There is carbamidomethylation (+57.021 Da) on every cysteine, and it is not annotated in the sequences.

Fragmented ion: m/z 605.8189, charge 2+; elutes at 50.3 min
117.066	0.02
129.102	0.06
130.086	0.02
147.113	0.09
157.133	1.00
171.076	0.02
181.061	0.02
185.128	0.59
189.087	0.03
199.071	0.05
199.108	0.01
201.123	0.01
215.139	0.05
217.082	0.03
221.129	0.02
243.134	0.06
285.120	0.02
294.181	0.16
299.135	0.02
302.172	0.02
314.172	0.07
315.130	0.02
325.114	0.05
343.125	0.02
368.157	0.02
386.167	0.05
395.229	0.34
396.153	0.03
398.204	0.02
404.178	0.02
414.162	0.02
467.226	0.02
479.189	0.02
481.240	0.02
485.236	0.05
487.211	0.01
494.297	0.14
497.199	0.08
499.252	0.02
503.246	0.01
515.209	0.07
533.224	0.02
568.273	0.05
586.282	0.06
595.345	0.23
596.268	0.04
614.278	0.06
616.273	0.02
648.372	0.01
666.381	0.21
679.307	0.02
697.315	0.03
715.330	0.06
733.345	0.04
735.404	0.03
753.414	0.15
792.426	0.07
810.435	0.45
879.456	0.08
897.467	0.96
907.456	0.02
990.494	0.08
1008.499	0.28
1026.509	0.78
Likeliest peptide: ALESGSATVTFK 99%
Elemental formula: C53H87N13O19
Matched intensity: 84%
Cleavages seen: 10 of 11
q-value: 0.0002
Observed mass: 1209.623 Da
Specificity: one end was not made by the enzyme
Order taken from the database: A1-L2
Ion assignments:
129.10  y1-H2O
130.09  y1-NH3
147.11  y1
157.13  a2
185.13  b2
189.09  int(ES-CO)
199.07  int(ES-H2O)
201.12  int(TV)
215.14  int(LE-CO)
217.08  int(ES)
243.13  int(LE)
294.18  y2
302.17  int(TVT)
314.17  b3
395.23  y3
494.30  y4
595.35  y5
648.37  y6-H2O
666.38  y6
735.40  y7-H2O
753.41  y7
792.43  y8-H2O
810.44  y8
879.46  y9-H2O
897.47  y9
1008.50  y10-H2O
1026.51  y10

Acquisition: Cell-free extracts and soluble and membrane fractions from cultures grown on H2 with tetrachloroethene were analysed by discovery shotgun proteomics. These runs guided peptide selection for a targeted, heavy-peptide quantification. Digested with trypsin. Spectrometer: Orbitrap Exploris 480.